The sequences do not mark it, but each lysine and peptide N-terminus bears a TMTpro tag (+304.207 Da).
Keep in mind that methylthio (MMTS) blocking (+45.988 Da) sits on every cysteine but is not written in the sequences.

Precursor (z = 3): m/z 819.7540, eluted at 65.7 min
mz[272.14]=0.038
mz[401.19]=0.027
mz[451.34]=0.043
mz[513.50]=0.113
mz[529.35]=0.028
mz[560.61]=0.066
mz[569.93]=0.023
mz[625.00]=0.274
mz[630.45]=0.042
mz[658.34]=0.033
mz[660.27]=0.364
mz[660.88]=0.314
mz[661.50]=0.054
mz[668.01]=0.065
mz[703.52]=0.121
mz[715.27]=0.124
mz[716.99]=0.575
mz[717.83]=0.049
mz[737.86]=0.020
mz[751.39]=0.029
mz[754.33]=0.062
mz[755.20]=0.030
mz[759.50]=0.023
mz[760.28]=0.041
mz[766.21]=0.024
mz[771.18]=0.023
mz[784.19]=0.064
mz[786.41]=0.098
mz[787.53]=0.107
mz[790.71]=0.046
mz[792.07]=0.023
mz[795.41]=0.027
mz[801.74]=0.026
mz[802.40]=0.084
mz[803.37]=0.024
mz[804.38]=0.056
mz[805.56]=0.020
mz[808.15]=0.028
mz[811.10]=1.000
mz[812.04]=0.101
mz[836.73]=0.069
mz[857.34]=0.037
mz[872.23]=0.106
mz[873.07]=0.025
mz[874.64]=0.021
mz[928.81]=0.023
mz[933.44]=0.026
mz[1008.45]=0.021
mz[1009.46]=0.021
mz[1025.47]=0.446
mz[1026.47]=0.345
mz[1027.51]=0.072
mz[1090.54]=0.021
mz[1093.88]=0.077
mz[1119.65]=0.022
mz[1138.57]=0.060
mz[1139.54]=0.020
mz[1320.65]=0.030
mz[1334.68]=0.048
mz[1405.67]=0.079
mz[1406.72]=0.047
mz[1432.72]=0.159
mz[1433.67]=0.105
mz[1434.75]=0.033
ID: AEVTVEDAEALPAAAGEQEPR (very strong)
Mods: only the fixed ones
Molecular formula: C98[13C]7H170N26[15N]2O39
Calculated monoisotopic mass: 2456.2356 Da
Matched intensity: 50%
Cleavages seen: 13 of 20
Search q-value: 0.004
Protein match: Eukaryotic translation initiation factor 2-alpha kinase 3 (EIF2AK3, Q9NZJ5)
Protein positions: 68-88
Taxon: Homo sapiens
Measured neutral mass: 2456.240 Da
Specificity: one end was not made by the enzyme
Order taken from the database: A1-V5, D7-A8, P12-A13, P20-R21
Annotated peaks: 272.14 y2 | 401.19 y3 | 513.50 y10^2 | 529.35 y4 | 569.93 y11^2 | 625.00 b9^2 | 658.34 y5 | 660.27 b10^2 | 715.27 y6 | 716.99 b11^2 | 786.41 y7 | 804.38 b5 | 805.56 b5+i | 857.34 y8 | 872.23 b15^2 | 933.44 b6 | 1025.47 y10 | 1026.47 y10+i | 1119.65 b8 | 1138.57 y11 | 1139.54 y11+i | 1320.65 y13-18 | 1432.72 b11 | 1433.67 b11+i

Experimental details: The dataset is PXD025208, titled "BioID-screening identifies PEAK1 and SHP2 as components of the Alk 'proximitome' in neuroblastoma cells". Material from Homo sapiens was analysed. The peptides result from digestion with trypsin. The peptide ions were fragmented by CID; the mass spectrometer was Orbitrap Fusion Lumos. Fragment m/z values are accurate only to about 0.5.